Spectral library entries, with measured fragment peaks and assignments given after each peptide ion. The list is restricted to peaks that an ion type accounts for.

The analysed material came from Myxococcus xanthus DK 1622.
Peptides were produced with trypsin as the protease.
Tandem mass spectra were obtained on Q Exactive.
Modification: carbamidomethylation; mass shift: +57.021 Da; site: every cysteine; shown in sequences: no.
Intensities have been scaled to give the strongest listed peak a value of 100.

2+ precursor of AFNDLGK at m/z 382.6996
84.081; I=18 = immonium K-NH3
86.097; I=61 = immonium L/I
87.056; I=8 = immonium N
120.081; I=100 = immonium F
129.102; I=22 = y1-H2O
130.087; I=8 = y1-NH3
147.113; I=23 = y1
186.124; I=6 = y2-H2O
191.118; I=65 = a2
204.134; I=25 = y2
219.113; I=10 = b2
317.218; I=14 = y3
343.163; I=6 = NDL internal
377.146; I=6 = FND internal
432.245; I=7 = y4
529.261; I=8 = y5-NH3
546.289; I=24 = y5
693.356; I=6 = y6
ID confidence: confident, 99%

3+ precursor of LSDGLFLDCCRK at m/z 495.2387
120.081; I=100 = immonium F
129.102; I=51 = y1-H2O
130.086; I=17 = y1-NH3
147.113; I=26 = y1
173.129; I=36 = a2
201.123; I=23 = b2
260.088; I=45 = SDG internal
286.139; I=33 = DGL internal
345.177; I=19 = a4
373.170; I=10 = b4
426.196; I=12 = y6++
499.731; I=30 = y7++
584.784; I=21 = y9++
623.274; I=44 = y4
642.294; I=18 = y10++
685.814; I=26 = y11++
738.302; I=39 = y5
851.384; I=37 = y6
998.455; I=42 = y7
ID confidence: confident, 99%

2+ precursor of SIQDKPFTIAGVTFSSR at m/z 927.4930
173.128; I=22 = a2
175.119; I=3 = y1
201.123; I=16 = b2
216.097; I=2 = QD-CO internal
242.150; I=1 = IQ internal
244.093; I=27 = QD internal
244.129; I=7 = DK internal
245.128; I=2 = y2-NH3
262.152; I=1 = y2
311.171; I=1 = b3-H2O
329.182; I=12 = b3
346.176; I=2 = PFT internal
349.184; I=2 = y3
357.176; I=2 = IQD internal
372.187; I=13 = QDK internal
444.208; I=11 = b4
496.251; I=2 = y4
554.292; I=1 = b5-H2O
572.305; I=3 = b5
597.300; I=5 = y5
641.842; I=2 = y12++
669.360; I=2 = b6
696.365; I=1 = y6
697.378; I=2 = y13-NH3++
705.891; I=8 = y13++
753.387; I=7 = y7
763.401; I=1 = y14++
763.907; I=1 = y14++ isotope
818.429; I=2 = y15-H2O++
818.924; I=5 = y15-NH3++
824.425; I=13 = y8
827.430; I=4 = y15++
899.458; I=1 = b8-H2O
918.483; I=2 = precursor-H2O++
937.509; I=6 = y9
1038.557; I=8 = y10
1185.625; I=7 = y11
1264.666; I=2 = y12-H2O
1265.664; I=3 = y12-NH3
1282.678; I=100 = y12
1410.770; I=4 = y13
1525.794; I=5 = y14
1653.860; I=1 = y15
ID confidence: confident, 99%

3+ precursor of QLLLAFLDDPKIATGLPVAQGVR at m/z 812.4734
169.134; I=12 = PV-CO internal
175.119; I=24 = y1
183.150; I=7 = LP-CO internal
185.128; I=6 = LA internal
197.129; I=27 = PV internal
200.103; I=6 = AQ internal
211.144; I=6 = LP internal
214.155; I=51 = a2
224.139; I=16 = b2-H2O
225.124; I=6 = b2-NH3
226.155; I=35 = PK internal
227.176; I=12 = LL internal
242.150; I=47 = b2
337.224; I=17 = b3-H2O
338.206; I=29 = b3-NH3
339.240; I=12 = PKI internal
355.234; I=48 = b3
363.717; I=7 = y7++
450.306; I=10 = b4-H2O
451.291; I=17 = b4-NH3
521.347; I=6 = b5-H2O
522.330; I=17 = b5-NH3
530.307; I=17 = y5
703.927; I=57 = y14++
726.427; I=100 = y7
806.802; I=6 = precursor-NH3+++
839.504; I=6 = y8
875.500; I=6 = y17++
896.532; I=34 = y9
897.520; I=16 = b8-NH3
949.027; I=22 = y18++
984.550; I=39 = y19++
997.588; I=35 = y10
1011.552; I=36 = b9-H2O
1041.095; I=23 = y20++
1068.617; I=56 = y11
1097.640; I=24 = y21++
1181.699; I=31 = y12
1406.854; I=29 = y14
ID confidence: confident, 99%

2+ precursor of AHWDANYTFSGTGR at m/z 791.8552
110.072; I=14 = immonium H
120.081; I=4 = immonium F
136.076; I=8 = immonium Y
159.092; I=4 = immonium W
175.119; I=11 = y1
181.108; I=19 = a2
191.092; I=2 = b2-H2O
209.103; I=100 = b2
296.151; I=1 = HW-CO internal
324.145; I=4 = HW internal
390.210; I=3 = y4
395.182; I=14 = b3
477.244; I=5 = y5
510.212; I=6 = b4
581.249; I=3 = b5
624.310; I=4 = y6
695.295; I=2 = b6
725.357; I=7 = y7
756.332; I=6 = y13++
783.344; I=1 = precursor-NH3++
858.351; I=2 = b7
888.419; I=9 = y8
1002.463; I=10 = y9
1073.498; I=19 = y10
1188.526; I=28 = y11
1357.590; I=4 = y12-NH3
1374.608; I=54 = y12
ID confidence: confident, 99%

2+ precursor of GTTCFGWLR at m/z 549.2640
86.097; I=100 = immonium L/I
112.087; I=6 = immonium R-NH3
120.081; I=26 = immonium F
131.082; I=17 = a2
133.043; I=13 = immonium C(cam)
141.066; I=9 = b2-H2O
158.093; I=8 = y1-NH3
159.076; I=17 = b2
159.091; I=9 = immonium W
175.119; I=55 = y1
234.090; I=5 = TC-CO internal
242.113; I=14 = b3-H2O
262.085; I=13 = TC internal
271.176; I=6 = y2-NH3
288.203; I=17 = y2
474.281; I=10 = y3
531.306; I=47 = y4
678.372; I=58 = y5
838.400; I=34 = y6
939.447; I=19 = y7
ID confidence: confident, 99%